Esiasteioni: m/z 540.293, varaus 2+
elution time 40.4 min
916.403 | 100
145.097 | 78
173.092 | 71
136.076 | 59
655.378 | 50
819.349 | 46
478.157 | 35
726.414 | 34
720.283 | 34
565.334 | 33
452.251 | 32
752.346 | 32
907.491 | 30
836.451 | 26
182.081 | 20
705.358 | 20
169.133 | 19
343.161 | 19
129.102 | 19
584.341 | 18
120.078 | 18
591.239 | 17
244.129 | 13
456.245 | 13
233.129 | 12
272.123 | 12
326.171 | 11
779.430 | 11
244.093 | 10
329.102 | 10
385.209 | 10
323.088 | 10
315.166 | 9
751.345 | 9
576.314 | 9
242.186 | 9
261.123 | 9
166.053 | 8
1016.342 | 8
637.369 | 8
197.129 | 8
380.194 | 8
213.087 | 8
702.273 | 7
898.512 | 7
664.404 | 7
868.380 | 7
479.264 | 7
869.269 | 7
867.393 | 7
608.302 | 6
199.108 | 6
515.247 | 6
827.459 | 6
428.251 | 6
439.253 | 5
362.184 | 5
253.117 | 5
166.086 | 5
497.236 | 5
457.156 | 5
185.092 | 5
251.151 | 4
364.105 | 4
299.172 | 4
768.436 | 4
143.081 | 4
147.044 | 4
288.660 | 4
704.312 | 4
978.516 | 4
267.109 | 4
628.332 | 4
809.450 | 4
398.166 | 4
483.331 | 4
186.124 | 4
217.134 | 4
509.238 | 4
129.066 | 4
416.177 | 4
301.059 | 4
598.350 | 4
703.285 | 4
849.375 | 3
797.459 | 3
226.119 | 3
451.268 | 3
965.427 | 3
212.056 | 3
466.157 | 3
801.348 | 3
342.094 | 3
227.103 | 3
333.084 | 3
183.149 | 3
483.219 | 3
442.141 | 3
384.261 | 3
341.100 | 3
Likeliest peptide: TAAGDVIKAAY, 99%
PTMs: none; Molecular formula: C48H78N12O16; Theoretical neutral mass: 1078.5659 Da; Matched intensity: 38%; Bond coverage: 9 of 10; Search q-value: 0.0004; Source protein: Cytochrome b-c1 complex subunit 2, mitochondrial (UQCRC2, P22695); Species: Homo sapiens; Measured neutral mass: 1078.571 Da; Residues the ladder does not order: K8-A9
Peak labels:
- 136.076: immonium Y
- 145.097: a(2)
- 173.092: b(2)
- 182.081: y(1)
- 226.119: b(3)-H2O
- 244.093: internal AGD
- 244.129: b(3)
- 253.117: y(2)
- 272.123: internal GDV
- 343.161: internal AGDV
- 384.261: internal IKAA
- 385.209: internal GDVI
- 398.166: b(5)-H2O
- 416.177: b(5)
- 452.251: y(4)
- 497.236: b(6)-H2O
- 515.247: b(6)
- 565.334: y(5)
- 628.332: b(7)
- 664.404: y(6)
- 779.430: y(7)
- 809.450: b(9)-H2O
- 827.459: b(9)
- 836.451: y(8)
- 907.491: y(9)
- 978.516: y(10)

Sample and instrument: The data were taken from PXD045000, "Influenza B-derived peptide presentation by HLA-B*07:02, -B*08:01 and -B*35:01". Sample: Homo sapiens. Experimental condition: strain: C1R.B*35:01; material: B-lymphoblastoid cells; genotype: transfected with HLA-B*35:01; treatment: uninfected; extract: HLA class I peptides immunopurified with W6/32 antibody; fraction: pool 5. No protease step here; the peptides were measured undigested. Measured on Q Exactive.